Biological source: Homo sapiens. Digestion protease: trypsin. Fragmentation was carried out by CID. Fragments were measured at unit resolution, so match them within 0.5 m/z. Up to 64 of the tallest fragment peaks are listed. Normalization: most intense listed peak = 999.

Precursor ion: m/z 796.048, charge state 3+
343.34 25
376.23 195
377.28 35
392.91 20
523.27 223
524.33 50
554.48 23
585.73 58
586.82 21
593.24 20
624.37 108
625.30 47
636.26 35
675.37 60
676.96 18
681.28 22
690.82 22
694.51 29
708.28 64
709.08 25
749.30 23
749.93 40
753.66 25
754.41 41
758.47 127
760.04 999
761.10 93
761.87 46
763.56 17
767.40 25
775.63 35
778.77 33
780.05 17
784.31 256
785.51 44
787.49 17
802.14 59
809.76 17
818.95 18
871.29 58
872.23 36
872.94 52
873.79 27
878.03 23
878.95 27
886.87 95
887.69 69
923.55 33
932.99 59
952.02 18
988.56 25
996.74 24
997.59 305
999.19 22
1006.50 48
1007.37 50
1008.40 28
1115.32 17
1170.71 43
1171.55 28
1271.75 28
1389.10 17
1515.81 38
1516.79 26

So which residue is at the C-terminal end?
Lysine [K].

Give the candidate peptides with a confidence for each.
#1 [+229.1629]-ISYDSPDYTDESC[+57.0215]TFK[+229.1629] (prob. 0.99)

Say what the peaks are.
{"y1": 376.23, "y1 isotope": 377.28, "y2": 523.27, "y2 isotope": 524.33, "b8++": 585.73, "b3": 593.24, "y3": 624.37, "y3 isotope": 625.30, "b9++": 636.26, "y9-H2O++": 681.28, "b4": 708.28, "b11-H2O++": 749.30, "b11++": 758.47, "y4": 784.31, "y4 isotope": 785.51, "y5": 871.29, "y5 isotope": 872.23, "b7": 1007.37, "b7 isotope": 1008.40}

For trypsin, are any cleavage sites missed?
No missed cleavages.

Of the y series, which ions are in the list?
y1, y2, y3, y4 and y5.

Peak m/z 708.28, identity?
Peak at m/z 708.28, assigned b4: the first 4 residues (ISYD), charge 1+.